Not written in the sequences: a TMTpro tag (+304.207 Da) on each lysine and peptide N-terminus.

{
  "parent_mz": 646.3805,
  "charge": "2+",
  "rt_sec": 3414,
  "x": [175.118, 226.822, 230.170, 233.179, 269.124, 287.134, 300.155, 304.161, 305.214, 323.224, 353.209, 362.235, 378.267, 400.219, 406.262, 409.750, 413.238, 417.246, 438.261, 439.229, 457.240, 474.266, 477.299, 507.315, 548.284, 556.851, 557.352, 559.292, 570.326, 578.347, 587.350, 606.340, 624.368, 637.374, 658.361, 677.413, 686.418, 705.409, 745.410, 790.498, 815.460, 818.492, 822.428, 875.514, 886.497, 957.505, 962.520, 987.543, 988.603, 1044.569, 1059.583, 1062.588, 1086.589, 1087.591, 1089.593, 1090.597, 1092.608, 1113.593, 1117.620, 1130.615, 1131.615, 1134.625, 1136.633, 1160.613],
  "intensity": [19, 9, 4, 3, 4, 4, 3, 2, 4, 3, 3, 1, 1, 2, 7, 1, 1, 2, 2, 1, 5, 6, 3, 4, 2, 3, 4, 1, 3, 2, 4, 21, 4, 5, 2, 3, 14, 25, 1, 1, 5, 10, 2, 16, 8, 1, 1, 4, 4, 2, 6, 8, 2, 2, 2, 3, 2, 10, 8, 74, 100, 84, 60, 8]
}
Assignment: TAEVIGLER 99%
Modifications: only the fixed ones | Calculated monoisotopic mass: 1290.7468 Da | Intensity explained: 29% | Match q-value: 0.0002 | Protein: Nitrogen assimilation regulatory protein NtrX (ntrX, Q6MIW1) | Protein positions: 433-441 | Protein's organism: Bdellovibrio bacteriovorus | Order taken from the database: none
Fragment assignments: 175.118 y1; 287.134 y2-NH3; 300.155 internal AEV; 304.161 y2; 305.214 tag ion; 378.267 a1; 400.219 y3-NH3; 406.262 b1; 413.238 internal AEVI; 417.246 y3; 457.240 y4-NH3; 474.266 y4; 477.299 b2; 570.326 y5-NH3; 578.347 a3; 587.350 y5; 606.340 b3; 637.374 precursor-H2O^2; 677.413 a4; 686.418 y6; 705.409 b4; 790.498 a5; 815.460 y7; 818.492 b5; 875.514 b6; 886.497 y8; 988.603 b7

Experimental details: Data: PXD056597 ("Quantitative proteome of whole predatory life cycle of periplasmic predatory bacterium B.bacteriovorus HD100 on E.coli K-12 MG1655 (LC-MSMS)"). This one is from Bdellovibrio bacteriovorus HD100. Sample details: strain: HD100 and K-12 MG1655; material: cell pellet; genotype: wild type; medium: Ca/HEPES buffer. The protease here was trypsin. Instrument = Orbitrap Fusion Lumos.